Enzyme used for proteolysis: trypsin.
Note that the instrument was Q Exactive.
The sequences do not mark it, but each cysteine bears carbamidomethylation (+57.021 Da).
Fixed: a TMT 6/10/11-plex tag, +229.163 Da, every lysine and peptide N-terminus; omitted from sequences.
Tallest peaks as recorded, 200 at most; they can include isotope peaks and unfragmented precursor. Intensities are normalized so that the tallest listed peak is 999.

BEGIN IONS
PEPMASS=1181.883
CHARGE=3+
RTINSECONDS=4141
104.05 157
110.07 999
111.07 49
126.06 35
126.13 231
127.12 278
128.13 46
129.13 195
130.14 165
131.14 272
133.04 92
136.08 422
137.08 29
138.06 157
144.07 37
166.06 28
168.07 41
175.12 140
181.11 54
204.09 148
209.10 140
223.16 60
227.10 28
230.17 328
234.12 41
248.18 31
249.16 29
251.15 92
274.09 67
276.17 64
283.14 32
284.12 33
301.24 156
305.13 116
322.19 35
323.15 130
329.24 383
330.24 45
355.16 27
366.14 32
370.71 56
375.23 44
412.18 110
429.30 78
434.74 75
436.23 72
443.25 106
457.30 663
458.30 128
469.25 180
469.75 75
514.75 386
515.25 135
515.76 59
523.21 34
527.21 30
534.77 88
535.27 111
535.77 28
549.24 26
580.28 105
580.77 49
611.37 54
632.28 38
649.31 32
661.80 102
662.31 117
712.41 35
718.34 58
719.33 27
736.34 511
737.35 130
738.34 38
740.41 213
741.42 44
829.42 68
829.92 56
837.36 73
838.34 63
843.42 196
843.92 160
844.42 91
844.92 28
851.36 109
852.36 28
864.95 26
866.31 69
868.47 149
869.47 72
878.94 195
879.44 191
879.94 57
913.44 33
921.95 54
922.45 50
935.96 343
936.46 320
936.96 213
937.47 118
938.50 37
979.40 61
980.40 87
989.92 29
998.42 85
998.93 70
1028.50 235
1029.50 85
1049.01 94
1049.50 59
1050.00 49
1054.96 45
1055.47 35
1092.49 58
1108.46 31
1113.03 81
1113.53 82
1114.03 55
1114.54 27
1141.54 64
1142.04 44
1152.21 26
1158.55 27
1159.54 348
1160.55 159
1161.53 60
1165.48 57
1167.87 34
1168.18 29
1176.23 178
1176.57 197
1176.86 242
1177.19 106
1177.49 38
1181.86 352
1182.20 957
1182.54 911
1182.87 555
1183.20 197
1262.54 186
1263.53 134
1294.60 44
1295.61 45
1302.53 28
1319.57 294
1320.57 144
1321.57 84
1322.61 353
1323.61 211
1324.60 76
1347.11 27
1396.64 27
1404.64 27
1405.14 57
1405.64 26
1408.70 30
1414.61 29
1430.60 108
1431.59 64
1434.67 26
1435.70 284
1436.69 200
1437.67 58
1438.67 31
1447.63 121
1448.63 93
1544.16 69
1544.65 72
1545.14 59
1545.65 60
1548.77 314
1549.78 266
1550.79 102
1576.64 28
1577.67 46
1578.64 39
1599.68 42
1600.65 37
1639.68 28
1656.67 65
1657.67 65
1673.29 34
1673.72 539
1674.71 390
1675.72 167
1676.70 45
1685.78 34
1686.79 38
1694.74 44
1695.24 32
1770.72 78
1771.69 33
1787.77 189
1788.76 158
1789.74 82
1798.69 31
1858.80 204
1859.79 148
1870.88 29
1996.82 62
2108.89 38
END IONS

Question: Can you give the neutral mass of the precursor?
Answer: From (m/z − 1.00728) × 3 we get 3542.627 Da.

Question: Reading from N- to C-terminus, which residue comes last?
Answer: The residue is arginine (R).

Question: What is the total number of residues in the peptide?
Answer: Length: 29 residues.

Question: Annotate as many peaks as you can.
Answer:
104.05 imm M
110.07 imm H
111.07 imm H 13C
126.13 reporter
127.12 reporter
128.13 reporter
129.13 reporter
130.14 reporter
131.14 reporter
133.04 imm C(cam)
136.08 imm Y
137.08 imm Y 13C
175.12 y1+
181.11 internal-HA-CO
209.10 internal-HA
223.16 internal-LH-CO
227.10 internal-PE
230.17 tag ion
251.15 internal-LH
276.17 y2+
284.12 internal-PGE
301.24 a1+
322.19 internal-LHA
323.15 internal-HAN
329.24 b1+
330.24 b1+ 13C
355.16 internal-PEQ
375.23 y3+
412.18 internal-QPGE
429.30 a2+
436.23 internal-LHAN
457.30 b2+
458.30 b2+ 13C
527.21 internal-PGQED
535.27 y4+
611.37 b4+
632.28 y5-NH3+
649.31 y5+
736.34 y6+
737.35 y6+ 13C
740.41 b5+
741.42 b5+ 13C
837.36 y15++
843.42 b12++
843.92 b12++ 13C
851.36 y7+
852.36 y7+ 13C
868.47 b6+
869.47 b6+ 13C
878.94 b13++
879.44 b13++ 13C
879.94 b13++ 13C2
935.96 b14++
936.46 b14++ 13C
936.96 b14++ 13C2
980.40 y8+
989.92 y18-NH3++
998.42 y18++
998.93 y18++ 13C
1028.50 b7+
1029.50 b7+ 13C
1049.01 b16++
1054.96 y19++
1055.47 y19++ 13C
1108.46 y9+
1113.03 b17++
1113.53 b17++ 13C
1114.03 b17++ 13C2
1114.54 b17++ 13C3
1141.54 b18++
1142.04 b18++ 13C
1159.54 b8+
1160.55 b8+ 13C
1165.48 y10+
1262.54 y11+
1302.53 y12-NH3+
1319.57 y12+
1320.57 y12+ 13C
1321.57 y12+ 13C2
1322.61 b9+
1323.61 b9+ 13C
1404.64 b23++
1405.14 b23++ 13C
1405.64 b23++ 13C2
1430.60 y13-NH3+
1435.70 b10+
1436.69 b10+ 13C
1447.63 y13+
1448.63 y13+ 13C
1544.16 y27++
1544.65 y27++ 13C
1545.14 y27++ 13C2
1545.65 y27++ 13C3
1548.77 b11+
1549.78 b11+ 13C
1550.79 b11+ 13C2
1599.68 y28-NH3++
1656.67 y15-NH3+
1657.67 y15-NH3+ 13C
1673.72 y15+
1674.71 y15+ 13C
1675.72 y15+ 13C2
1770.72 y16-NH3+
1787.77 y16+
1788.76 y16+ 13C
1858.80 y17+
1859.79 y17+ 13C

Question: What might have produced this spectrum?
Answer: VQPGEQCMYILHANPEQGPGQEDSNCVTR, 0.99